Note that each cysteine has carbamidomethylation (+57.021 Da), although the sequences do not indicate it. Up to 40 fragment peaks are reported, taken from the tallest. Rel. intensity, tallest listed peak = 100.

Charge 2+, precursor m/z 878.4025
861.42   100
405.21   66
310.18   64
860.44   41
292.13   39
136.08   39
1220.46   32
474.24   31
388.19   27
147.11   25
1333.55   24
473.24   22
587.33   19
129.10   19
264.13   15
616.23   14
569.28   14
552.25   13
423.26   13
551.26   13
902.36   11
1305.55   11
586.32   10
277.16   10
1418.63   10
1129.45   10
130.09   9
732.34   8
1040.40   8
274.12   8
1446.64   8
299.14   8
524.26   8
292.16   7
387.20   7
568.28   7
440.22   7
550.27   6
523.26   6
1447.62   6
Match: DRDNDSAGASCAIIYK
Est. probability: 90%
Alternatives: none
Mods: only the fixed ones
Chemical formula: C71H114N22O28S
Monoisotopic mass: 1754.7894 Da
Mass error: +0.6 ppm
Explained intensity: 36%
Bonds covered: 6 of 15
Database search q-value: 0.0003
Protein: Fibrinogen C-terminal domain-containing protein (NEMVEDRAFT_v1g123220, A7SLX6)
Residues the ladder does not order: D1-D5, S6-A9, S10-A12
What each peak is:
m/z 129.10: y_1-H2O
m/z 130.09: y_1-NH3
m/z 136.08: immonium Y
m/z 147.11: y_1
m/z 292.16: y_2-H2O
m/z 310.18: y_2
m/z 423.26: y_3
m/z 616.23: b_5
m/z 902.36: b_9
m/z 1220.46: b_12
m/z 1305.55: a_13
m/z 1333.55: b_13
m/z 1418.63: a_14
m/z 1446.64: b_14

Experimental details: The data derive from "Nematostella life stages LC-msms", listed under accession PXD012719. The sample is from Nematostella vectensis. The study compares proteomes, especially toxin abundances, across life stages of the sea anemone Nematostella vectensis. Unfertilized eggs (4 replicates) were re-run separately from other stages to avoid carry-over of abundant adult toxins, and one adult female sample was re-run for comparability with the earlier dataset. Proteins were subjected to digestion with trypsin. Instrument of acquisition: Q Exactive. Charge deconvolution was applied to those fragments whose charge was readable.